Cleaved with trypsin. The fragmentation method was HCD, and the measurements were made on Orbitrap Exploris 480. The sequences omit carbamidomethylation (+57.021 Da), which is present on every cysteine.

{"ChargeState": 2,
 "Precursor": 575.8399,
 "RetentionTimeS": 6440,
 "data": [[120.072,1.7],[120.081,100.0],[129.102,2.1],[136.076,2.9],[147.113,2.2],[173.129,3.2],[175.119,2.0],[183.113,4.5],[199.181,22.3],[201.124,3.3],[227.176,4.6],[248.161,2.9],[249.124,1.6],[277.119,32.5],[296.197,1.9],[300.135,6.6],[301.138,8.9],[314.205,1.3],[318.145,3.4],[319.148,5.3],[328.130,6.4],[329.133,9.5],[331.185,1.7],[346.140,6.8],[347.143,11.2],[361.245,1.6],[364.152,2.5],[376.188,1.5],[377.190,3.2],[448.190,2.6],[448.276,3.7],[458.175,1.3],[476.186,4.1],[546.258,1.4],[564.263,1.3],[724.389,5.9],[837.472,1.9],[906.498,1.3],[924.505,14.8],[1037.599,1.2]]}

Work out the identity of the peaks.
120.08 is F immonium, 277.12 is FE internal, 199.18 is a2, 924.51 is y8, 346.14 is FES-H2O internal, 724.39 is y6, 227.18 is b2, 183.11 is IS-H2O internal, 448.28 is y4, 201.12 is IS internal, 173.13 is IS-CO internal, 248.16 is y2, 364.15 is FES internal, 147.11 is y1, 129.10 is y1-H2O, 837.47 is y7, 296.20 is b3-H2O, 361.25 is y3, 249.12 is FE-CO internal, 906.50 is y8-H2O, 314.21 is b3

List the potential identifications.
LISLFESLTK
P(correct): 99%